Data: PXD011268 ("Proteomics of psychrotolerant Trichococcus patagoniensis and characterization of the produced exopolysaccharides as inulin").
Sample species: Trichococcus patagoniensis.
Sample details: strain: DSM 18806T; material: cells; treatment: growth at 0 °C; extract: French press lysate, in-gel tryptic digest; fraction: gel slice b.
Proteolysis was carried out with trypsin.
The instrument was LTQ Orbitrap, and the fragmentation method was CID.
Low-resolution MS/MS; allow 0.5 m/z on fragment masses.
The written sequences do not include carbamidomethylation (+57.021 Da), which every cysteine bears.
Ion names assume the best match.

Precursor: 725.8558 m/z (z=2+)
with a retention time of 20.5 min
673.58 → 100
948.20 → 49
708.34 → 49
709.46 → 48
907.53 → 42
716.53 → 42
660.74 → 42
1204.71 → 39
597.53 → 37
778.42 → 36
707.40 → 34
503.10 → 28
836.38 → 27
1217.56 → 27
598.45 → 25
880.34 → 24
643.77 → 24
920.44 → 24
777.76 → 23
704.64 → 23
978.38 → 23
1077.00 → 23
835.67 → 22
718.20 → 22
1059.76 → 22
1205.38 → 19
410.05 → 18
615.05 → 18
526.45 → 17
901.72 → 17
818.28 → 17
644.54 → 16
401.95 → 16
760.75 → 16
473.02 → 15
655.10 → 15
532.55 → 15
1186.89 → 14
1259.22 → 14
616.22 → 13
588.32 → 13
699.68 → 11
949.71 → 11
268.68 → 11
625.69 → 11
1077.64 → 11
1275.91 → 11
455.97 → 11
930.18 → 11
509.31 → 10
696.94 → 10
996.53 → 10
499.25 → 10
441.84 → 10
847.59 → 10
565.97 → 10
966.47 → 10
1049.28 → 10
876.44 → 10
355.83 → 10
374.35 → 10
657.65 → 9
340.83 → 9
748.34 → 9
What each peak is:
* 374.35 = y3
* 401.95 = b4
* 473.02 = b5
* 503.10 = y4
* 615.05 = b7
* 673.58 = y6
* 716.53 = prec-H2O++
* 778.42 = b8
* 818.28 = b9-NH3 or y7-H2O
* 836.38 = y7
* 907.53 = y8
* 948.20 = b10
* 978.38 = y9
* 1077.64 = b11
* 1205.38 = b12
Sequence: ANTDAAAYGIEQAR [99%]
PTMs: none | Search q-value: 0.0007 | Species: Trichococcus patagoniensis | Precursor neutral mass: 1449.697 Da